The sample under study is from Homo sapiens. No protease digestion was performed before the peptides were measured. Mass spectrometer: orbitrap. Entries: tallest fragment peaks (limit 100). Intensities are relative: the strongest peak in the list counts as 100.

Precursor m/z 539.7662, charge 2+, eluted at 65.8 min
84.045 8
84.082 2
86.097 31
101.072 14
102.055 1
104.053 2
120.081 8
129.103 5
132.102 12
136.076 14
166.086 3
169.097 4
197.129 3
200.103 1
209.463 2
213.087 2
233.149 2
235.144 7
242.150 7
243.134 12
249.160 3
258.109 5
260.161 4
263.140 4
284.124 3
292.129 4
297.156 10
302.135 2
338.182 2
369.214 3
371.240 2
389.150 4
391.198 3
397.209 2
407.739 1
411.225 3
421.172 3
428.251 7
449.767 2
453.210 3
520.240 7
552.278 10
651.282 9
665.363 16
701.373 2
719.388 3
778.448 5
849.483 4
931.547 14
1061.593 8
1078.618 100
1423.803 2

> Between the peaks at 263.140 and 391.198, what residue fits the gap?
The gap comes to 128.058. The residue that fits is glutamine (Q), residue mass 128.059.

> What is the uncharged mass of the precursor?
Multiplying (m/z − 1.00728) by 2 gives a neutral mass of 1077.518 Da.

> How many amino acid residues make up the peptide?
Peptide length = 9 residues.

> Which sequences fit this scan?
VYQEMPAQL, 99%

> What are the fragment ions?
[(132.102, "y1"), (260.161, "y2"), (428.251, "y4"), (263.140, "b2"), (391.198, "b3"), (520.240, "b4"), (651.282, "b5"), (242.150, "y2-H2O"), (243.134, "y2-NH3"), (411.225, "y4-NH3"), (235.144, "a2"), (297.156, "internal PAQ"), (389.150, "internal QEM"), (421.172, "internal YQE"), (84.045, "imm E-H2O"), (86.097, "imm L/I"), (101.072, "imm Q"), (102.055, "imm E"), (104.053, "imm M"), (136.076, "imm Y")]
Likely also present: ETALLVDRY, charge 2, m/z 540.29; its peaks: b3 302.135, y2 338.182, y3 453.210, y4 552.278, y5 665.363, y6 778.448, y7 849.483